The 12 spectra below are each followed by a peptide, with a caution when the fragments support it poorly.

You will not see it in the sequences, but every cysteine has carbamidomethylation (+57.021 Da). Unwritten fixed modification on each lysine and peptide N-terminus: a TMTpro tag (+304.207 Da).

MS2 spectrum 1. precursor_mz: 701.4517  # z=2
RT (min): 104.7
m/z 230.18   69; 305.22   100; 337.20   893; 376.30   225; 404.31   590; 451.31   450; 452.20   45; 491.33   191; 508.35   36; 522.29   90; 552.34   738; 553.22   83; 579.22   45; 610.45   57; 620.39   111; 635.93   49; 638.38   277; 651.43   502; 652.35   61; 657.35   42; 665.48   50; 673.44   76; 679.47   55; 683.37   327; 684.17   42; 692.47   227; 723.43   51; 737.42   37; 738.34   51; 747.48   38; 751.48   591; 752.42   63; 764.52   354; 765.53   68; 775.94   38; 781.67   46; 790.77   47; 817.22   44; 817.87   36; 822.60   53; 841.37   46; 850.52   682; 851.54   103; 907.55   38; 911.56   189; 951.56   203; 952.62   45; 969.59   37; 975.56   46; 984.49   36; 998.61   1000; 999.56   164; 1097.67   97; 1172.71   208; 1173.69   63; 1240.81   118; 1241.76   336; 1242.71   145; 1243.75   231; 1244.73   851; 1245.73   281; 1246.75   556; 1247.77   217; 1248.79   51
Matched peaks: y1 = 451.31; y2 = 552.34; y3 = 651.43; y4 = 764.52; y5 = 911.56; y6 = 998.61; b1 = 404.31; b2 = 491.33; b3 = 638.38; b4 = 751.48; b5 = 850.52; b6 = 951.56; y4-NH3 = 747.48; b3-H2O = 620.39; a1 = 376.30; a3 = 610.45; a4 = 723.43; a5 = 822.60; precursor-H2O 2+ = 692.47; y1 13C = 452.20; y2 13C = 553.22; y3 13C = 652.35; b4 13C = 752.42; y4 13C = 765.53; b5 13C = 851.54; b6 13C = 952.62; y6 13C = 999.56
Sequences that fit: {"VSFLVTK": "99%"}
Theoretical neutral mass: 1400.8888 Da; Backbone bonds with an ion: 6 of 6

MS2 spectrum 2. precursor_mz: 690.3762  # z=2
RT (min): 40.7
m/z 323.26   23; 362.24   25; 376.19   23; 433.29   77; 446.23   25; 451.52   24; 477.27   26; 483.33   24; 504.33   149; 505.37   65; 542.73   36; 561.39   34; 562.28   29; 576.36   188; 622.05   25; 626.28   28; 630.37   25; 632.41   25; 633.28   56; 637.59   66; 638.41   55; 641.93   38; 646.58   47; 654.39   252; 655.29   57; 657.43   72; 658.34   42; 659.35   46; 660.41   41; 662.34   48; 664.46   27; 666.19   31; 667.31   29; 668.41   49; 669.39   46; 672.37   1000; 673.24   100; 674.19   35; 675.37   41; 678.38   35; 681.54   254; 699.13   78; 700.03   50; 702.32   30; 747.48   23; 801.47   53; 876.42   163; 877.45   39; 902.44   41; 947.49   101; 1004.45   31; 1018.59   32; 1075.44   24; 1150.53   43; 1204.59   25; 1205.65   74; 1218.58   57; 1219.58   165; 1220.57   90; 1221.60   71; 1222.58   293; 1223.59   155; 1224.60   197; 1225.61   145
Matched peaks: y6 = 678.38; y8 = 876.42; y9 = 947.49; y10 = 1018.59; b1 = 362.24; b2 = 433.29; b3 = 504.33; b6 = 801.47; b10 = 1205.65; precursor-H2O 2+ = 681.54; b3 13C = 505.37; y8 13C = 877.45
Sequences that fit: {"GAAPTVTSSER": "99%"}
Theoretical neutral mass: 1378.7377 Da; Backbone bonds with an ion: 6 of 10

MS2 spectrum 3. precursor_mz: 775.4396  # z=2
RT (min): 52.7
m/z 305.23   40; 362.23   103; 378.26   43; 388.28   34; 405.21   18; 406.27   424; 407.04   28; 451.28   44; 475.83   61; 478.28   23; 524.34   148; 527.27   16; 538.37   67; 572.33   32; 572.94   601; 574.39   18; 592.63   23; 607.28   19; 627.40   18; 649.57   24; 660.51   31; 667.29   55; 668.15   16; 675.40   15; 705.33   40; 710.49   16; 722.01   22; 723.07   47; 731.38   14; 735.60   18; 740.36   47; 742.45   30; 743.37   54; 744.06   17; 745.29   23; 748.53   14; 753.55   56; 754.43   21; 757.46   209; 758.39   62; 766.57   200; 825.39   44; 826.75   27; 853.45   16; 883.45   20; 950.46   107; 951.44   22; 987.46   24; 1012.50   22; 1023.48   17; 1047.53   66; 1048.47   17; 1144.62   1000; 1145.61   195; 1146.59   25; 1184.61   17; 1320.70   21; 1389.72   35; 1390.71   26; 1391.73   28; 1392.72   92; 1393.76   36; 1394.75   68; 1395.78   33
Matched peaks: y1 = 451.28; y2 = 538.37; y3 = 667.29; y6 = 950.46; y6 2+ = 475.83; y7 = 1047.53; y7 2+ = 524.34; y8 = 1144.62; y8 2+ = 572.94; b1 = 406.27; b5 = 754.43; b6 = 883.45; b7 = 1012.50; a1 = 378.26; a3 = 572.33; precursor-H2O 2+ = 766.57; y3 13C = 668.15; y6 13C = 951.44; y7 13C = 1048.47; y8 13C = 1145.61
Sequences that fit: {"TPPPGEESK": "99%"}
Theoretical neutral mass: 1548.8645 Da; Backbone bonds with an ion: 7 of 8

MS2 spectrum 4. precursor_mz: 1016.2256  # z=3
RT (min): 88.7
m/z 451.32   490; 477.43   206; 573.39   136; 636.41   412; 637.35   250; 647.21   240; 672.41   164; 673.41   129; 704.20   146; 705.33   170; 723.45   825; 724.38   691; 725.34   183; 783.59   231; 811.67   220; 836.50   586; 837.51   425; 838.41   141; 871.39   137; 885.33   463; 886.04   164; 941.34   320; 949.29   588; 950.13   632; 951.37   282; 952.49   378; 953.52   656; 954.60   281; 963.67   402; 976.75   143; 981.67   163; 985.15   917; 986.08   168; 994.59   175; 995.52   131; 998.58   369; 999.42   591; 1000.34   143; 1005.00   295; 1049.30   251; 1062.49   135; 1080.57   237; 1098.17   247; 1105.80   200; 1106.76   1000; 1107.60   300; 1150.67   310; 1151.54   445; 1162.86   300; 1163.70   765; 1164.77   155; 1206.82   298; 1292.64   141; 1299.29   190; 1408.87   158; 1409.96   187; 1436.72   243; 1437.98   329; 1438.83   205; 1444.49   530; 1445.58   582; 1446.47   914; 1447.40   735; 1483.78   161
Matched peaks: y1 = 451.32; y3 = 636.41; y4 = 723.45; y5 = 836.50; y8 = 1150.67; y16 2+ = 999.42; y19 3+ = 886.04; b3 = 953.52; b3 2+ = 477.43; b5 = 1163.70; b6 = 1292.64; b6 2+ = 647.21; b10 2+ = 811.67; b11 2+ = 885.33; b12 2+ = 949.29; b16 2+ = 1162.86; b3 13C = 954.60; b5 13C = 1164.77
Sequences that fit: {"SEKPLENGTGFQAQDISGQK": "99%"}
Theoretical neutral mass: 3045.6553 Da; Backbone bonds with an ion: 12 of 19

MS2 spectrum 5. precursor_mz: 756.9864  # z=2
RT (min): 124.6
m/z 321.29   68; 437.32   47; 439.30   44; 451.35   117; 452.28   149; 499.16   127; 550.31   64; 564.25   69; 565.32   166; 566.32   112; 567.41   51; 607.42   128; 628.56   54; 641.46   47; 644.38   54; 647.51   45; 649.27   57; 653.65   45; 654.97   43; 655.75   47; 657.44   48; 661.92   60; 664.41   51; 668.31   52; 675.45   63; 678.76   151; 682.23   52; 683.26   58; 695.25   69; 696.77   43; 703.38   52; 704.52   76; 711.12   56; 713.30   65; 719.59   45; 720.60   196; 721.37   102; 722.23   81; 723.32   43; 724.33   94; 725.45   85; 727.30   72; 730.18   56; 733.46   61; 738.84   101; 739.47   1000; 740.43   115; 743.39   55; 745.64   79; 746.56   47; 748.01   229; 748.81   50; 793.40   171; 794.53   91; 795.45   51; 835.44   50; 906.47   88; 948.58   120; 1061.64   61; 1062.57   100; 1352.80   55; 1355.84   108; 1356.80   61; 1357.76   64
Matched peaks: y1 = 451.35; y2 = 550.31; y3 = 607.42; y4 = 720.60; y5 = 835.44; y6 = 948.58; y7 = 1061.64; b1 = 452.28; b2 = 565.32; b4 = 793.40; b5 = 906.47; b7 = 1062.57; y4-NH3 = 703.38; precursor-H2O 2+ = 748.01; b4 13C = 794.53
Sequences that fit: {"FLIDIGVK": "99%"}
Theoretical neutral mass: 1511.9572 Da; Backbone bonds with an ion: 7 of 7

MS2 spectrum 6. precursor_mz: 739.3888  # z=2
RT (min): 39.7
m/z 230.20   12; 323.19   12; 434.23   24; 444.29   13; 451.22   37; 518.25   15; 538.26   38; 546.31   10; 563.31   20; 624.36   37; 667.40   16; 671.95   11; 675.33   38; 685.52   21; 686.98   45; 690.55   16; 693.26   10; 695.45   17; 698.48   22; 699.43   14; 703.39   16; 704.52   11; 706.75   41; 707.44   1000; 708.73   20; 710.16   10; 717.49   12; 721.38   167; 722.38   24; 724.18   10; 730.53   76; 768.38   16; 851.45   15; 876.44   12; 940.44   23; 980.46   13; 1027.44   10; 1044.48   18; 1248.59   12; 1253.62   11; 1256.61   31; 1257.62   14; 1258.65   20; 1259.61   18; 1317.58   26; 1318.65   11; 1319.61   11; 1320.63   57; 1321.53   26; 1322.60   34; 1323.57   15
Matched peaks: y1 = 451.22; y2 = 538.26; y3 = 667.40; b5 = 940.44; precursor-H2O 2+ = 730.53
Sequences that fit: {"EEM(ox)TESK": "90%"}
Theoretical neutral mass: 1476.7627 Da; Backbone bonds with an ion: 3 of 6

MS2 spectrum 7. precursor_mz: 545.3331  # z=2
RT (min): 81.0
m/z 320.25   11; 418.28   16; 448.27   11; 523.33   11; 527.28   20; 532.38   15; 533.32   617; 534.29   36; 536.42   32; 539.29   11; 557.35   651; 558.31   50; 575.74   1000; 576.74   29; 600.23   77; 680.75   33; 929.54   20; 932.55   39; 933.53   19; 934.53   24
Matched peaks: y5 = 557.35; b1 = 418.28; b2 = 533.32; y5-H2O = 539.29; precursor-H2O 2+ = 536.42; b2 13C = 534.29; y5 13C = 558.31
Sequences that fit: {"LDPATLR": "70%"}

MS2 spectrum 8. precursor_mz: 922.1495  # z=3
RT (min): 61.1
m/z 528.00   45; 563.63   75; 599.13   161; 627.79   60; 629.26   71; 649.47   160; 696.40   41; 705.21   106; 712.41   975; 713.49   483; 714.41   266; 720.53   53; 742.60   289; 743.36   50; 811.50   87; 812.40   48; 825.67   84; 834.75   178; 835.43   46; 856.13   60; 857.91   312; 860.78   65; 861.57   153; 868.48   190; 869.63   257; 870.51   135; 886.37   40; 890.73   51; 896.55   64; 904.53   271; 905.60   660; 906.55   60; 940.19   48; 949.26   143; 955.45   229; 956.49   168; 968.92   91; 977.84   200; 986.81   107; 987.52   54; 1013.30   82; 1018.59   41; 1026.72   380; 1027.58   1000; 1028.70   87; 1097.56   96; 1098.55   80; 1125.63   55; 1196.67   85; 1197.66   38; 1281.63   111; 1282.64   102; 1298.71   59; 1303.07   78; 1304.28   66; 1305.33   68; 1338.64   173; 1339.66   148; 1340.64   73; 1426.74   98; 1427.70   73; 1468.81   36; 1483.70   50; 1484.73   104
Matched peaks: y7 = 712.41; y8 = 811.50; y9 = 868.48; y10 = 955.45; y12 = 1097.56; y14 = 1281.63; y15 = 1338.64; y19 2+ = 856.13; b3 = 629.26; b7 2+ = 528.00; b8 = 1125.63; b9 = 1196.67; b9 2+ = 599.13; b10 2+ = 649.47; b11 = 1426.74; b12 = 1483.70; b12 2+ = 742.60; b14 2+ = 834.75; b16 2+ = 905.60; b17 2+ = 949.26; b18 2+ = 977.84; b14-H2O 2+ = 825.67; b16-H2O 2+ = 896.55; y11 or b19 2+ = 1026.72; y7 13C = 713.49; y8 13C = 812.40; y10 13C = 956.49; y12 13C = 1098.55; b9 13C = 1197.66; y14 13C = 1282.64; y15 13C = 1339.66; b11 13C = 1427.70
Sequences that fit: {"RPAPAQEAATEGPSAASGVPQTGPGR": "99%"}
Theoretical neutral mass: 2763.4225 Da; Backbone bonds with an ion: 12 of 25

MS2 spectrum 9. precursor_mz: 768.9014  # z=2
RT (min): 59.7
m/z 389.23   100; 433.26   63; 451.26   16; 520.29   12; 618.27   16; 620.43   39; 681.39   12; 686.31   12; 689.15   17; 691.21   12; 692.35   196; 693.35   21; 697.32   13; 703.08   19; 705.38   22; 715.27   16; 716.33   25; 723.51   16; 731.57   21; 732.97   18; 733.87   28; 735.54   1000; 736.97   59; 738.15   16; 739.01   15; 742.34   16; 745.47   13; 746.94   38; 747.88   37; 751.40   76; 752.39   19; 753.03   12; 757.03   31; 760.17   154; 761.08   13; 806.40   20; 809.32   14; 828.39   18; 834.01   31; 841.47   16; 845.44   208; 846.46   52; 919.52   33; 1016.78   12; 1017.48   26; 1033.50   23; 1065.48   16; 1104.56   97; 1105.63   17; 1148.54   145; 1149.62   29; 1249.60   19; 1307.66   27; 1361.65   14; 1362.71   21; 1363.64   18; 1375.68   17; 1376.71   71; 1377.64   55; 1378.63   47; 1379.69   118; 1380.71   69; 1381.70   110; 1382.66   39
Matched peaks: y3 = 389.23; y7 = 845.44; y9 = 1017.48; y10 = 1104.56; b1 = 433.26; b4 = 692.35; b5 = 806.40; b6 = 919.52; b7 = 1033.50; b8 = 1148.54; b9 = 1249.60; b10 = 1362.71; precursor-H2O 2+ = 760.17; b4 13C = 693.35; y7 13C = 846.46; y10 13C = 1105.63; b8 13C = 1149.62; b10 13C = 1363.64
Sequences that fit: {"QSGDNLNDTLR": "99%"}
Theoretical neutral mass: 1535.7864 Da; Backbone bonds with an ion: 9 of 10

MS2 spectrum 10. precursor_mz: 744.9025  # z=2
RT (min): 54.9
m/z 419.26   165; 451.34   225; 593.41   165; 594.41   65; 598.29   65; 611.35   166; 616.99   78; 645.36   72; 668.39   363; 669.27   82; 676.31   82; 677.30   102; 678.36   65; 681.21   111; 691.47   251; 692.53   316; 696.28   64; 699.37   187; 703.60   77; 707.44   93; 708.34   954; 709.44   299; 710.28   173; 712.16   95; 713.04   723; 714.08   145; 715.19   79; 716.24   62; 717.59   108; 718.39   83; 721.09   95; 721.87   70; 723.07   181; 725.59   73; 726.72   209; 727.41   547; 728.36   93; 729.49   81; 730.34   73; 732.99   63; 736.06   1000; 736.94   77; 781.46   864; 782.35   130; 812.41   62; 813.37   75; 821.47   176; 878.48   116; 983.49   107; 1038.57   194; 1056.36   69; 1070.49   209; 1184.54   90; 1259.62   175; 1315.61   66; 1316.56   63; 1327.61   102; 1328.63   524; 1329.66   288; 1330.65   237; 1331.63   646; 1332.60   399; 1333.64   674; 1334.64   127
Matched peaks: y1 = 451.34; y2 = 611.35; y3 = 668.39; y4 = 781.46; y6 = 983.49; y7 = 1070.49; b1 = 419.26; b3 = 593.41; b4 = 708.34; b5 = 821.47; b6 = 878.48; b7 = 1038.57; precursor-H2O 2+ = 736.06; y3 13C = 669.27; b4 13C = 709.44; y4 13C = 782.35
Sequences that fit: {"NSSDLGCK": "99%"}
Theoretical neutral mass: 1487.7899 Da; Backbone bonds with an ion: 7 of 7

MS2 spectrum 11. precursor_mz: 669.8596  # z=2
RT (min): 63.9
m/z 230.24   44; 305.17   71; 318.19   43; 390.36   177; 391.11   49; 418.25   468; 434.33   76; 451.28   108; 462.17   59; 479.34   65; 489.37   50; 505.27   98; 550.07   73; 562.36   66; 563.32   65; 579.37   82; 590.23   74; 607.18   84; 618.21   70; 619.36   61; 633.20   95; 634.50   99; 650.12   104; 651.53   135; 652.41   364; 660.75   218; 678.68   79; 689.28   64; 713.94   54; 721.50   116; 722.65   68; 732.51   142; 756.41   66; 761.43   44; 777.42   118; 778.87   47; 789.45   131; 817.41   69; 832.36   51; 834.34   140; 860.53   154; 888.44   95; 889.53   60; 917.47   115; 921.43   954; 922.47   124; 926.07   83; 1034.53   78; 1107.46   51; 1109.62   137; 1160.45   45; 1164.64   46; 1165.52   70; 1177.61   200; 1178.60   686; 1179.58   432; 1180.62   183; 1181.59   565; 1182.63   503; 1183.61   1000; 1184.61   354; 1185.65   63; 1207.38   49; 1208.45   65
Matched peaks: y4 = 479.34; y6 = 607.18; y8 = 777.42; y9 = 834.34; y10 = 921.43; b1 = 418.25; b2 = 505.27; b3 = 562.36; b4 = 619.36; b5 = 732.51; b6 = 789.45; b7 = 860.53; b8 = 917.47; b10 = 1164.64; y2-NH3 = 318.19; y4-NH3 = 462.17; y6-NH3 = 590.23; y9-NH3 = 817.41; a1 = 390.36; a6 = 761.43; precursor-H2O 2+ = 660.75; y10 13C = 922.47
Sequences that fit: {"LSGGLGAGSCR": "99%"}
Theoretical neutral mass: 1337.7046 Da; Backbone bonds with an ion: 9 of 10

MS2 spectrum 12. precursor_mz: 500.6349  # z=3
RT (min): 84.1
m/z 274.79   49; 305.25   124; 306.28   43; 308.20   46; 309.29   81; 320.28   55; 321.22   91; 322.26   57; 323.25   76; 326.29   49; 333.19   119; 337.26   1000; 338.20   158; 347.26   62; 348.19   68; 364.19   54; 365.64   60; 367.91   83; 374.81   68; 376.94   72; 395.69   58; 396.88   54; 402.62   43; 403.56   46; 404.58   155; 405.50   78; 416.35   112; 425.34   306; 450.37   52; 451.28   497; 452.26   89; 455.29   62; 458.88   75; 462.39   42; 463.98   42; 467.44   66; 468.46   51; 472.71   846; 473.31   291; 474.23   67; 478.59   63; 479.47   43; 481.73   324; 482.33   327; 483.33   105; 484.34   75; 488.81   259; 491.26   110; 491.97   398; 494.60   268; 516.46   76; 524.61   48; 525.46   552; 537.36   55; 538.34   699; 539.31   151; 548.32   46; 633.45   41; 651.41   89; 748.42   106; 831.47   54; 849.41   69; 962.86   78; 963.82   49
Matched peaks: y1 = 451.28; y2 = 538.34; y3 = 651.41; y4 2+ = 376.94; b2 = 548.32; b4 = 748.42; b5 = 849.41; b5 2+ = 425.34; b6 2+ = 481.73; b7 2+ = 525.46; y3-H2O = 633.45; y4-H2O 2+ = 367.91; b5-H2O 2+ = 416.35; b6-H2O 2+ = 472.71; precursor-H2O 3+ = 494.60; y1 13C = 452.26; y2 13C = 539.31
Sequences that fit: {"DQSLTLSK": "98%"}
Theoretical neutral mass: 1498.8852 Da; Backbone bonds with an ion: 5 of 7

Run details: The sample was sourced from Homo sapiens. Experimental condition: strain: HEK293; material: streptavidin pulldown of cell lysate; extract: biotinylated proteins (BASU proximity labelling, streptavidin enrichment); mixed conditions: ZIKV sfRNA-BoxB or control RNA motif, Zika virus or mock infection. Cleaved with trypsin. Instrument: Q Exactive HF (fragmentation by CID). The fragment scans are low resolution (about ±0.5 m/z).